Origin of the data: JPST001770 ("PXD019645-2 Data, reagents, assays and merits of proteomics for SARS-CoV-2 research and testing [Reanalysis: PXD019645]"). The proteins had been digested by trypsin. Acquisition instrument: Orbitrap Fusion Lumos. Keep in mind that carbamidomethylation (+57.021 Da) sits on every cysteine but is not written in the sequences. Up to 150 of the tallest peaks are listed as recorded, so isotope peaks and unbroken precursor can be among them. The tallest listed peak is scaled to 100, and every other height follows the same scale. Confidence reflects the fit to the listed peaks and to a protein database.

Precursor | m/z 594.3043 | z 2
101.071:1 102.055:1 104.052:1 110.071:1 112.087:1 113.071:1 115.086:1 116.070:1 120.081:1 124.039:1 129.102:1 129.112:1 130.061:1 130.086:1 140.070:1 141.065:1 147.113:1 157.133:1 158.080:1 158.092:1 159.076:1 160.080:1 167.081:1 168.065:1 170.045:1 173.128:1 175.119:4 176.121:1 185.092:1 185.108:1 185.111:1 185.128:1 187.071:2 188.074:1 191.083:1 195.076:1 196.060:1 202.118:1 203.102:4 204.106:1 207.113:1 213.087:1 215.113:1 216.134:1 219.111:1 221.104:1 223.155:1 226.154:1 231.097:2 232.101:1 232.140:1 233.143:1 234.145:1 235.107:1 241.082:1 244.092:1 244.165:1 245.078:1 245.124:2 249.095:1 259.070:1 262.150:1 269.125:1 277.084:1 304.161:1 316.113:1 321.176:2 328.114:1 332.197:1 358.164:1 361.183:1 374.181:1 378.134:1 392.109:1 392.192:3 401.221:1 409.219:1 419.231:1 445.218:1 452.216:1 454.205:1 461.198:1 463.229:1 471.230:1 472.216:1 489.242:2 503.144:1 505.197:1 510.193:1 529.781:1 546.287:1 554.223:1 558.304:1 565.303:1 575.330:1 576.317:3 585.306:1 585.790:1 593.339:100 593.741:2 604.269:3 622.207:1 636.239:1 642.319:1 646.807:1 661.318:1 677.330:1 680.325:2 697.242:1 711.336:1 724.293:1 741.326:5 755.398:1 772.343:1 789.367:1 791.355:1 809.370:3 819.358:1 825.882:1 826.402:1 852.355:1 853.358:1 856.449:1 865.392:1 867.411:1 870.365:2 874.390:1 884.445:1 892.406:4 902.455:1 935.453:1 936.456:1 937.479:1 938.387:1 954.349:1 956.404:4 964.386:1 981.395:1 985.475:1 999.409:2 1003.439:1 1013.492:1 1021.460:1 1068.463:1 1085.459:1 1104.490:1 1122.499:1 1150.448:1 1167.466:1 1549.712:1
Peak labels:
| m/z | ion |
|---|---|
| 175.12 | y1 |
| 304.16 | y2 |
| 546.29 | y4 |
| 661.32 | y5 |
| 789.37 | y6 |
| 902.46 | y7 |
| 529.78 | y8^2 |
| 642.32 | b5 |
| 755.40 | b6 |
| 884.45 | b7 |
| 1013.49 | b8 |
| 158.09 | y1-17 |
| 772.34 | y6-17 |
| 269.13 | b2-17 |
| 867.41 | b7-17 |
| 102.06 | a1 |
| 856.45 | a7 |
| 585.79 | p-17^2 |
| 101.07 | immonium Q |
| 112.09 | immonium R-17 |
| 129.11 | immonium R |
| 176.12 | y1 isotope |
Best hit: ERLQDLEER [confident]
Elemental formula: C48H82N16O19
Error: -0.1 ppm
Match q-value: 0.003
Precursor neutral mass: 1186.594 Da
Residues whose order the peaks leave open: none